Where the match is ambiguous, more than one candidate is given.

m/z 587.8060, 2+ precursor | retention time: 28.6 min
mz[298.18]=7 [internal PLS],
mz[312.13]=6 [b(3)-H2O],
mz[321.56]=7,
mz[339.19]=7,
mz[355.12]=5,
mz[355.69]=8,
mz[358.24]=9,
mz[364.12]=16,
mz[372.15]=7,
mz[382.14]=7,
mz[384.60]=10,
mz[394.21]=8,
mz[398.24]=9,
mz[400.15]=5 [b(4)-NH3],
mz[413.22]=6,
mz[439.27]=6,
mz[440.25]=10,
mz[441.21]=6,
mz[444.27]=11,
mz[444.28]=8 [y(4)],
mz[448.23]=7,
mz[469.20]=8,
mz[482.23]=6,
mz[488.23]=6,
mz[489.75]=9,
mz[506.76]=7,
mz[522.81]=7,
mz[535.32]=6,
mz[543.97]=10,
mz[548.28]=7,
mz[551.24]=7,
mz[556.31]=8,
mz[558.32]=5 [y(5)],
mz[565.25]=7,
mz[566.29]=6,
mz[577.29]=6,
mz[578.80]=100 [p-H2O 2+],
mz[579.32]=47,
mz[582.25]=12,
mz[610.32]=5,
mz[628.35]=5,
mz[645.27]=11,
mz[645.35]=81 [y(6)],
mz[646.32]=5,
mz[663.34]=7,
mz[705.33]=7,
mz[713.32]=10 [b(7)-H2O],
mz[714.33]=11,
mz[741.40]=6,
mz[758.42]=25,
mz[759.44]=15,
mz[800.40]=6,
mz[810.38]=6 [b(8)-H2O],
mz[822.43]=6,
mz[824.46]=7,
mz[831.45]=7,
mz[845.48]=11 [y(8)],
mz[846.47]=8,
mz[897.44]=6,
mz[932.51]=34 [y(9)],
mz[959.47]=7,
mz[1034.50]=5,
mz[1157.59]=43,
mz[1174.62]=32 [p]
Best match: QNSSLSNPLSK (confidence 99%)
PTMs: none | Elemental formula: C48H83N15O19 | Theoretical neutral mass: 1173.5990 Da | Precursor mass error: -1.3 ppm | Cleavages seen: 5 of 10 | Measured neutral mass: 1173.597 Da | Order not shown by the fragments: Q1-N2, S4-L5, P8-K11

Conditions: Source species: Flavobacterium johnsoniae. Experimental condition: medium: CYE medium. Peptides were produced with trypsin as the protease. Instrument = timsTOF Pro.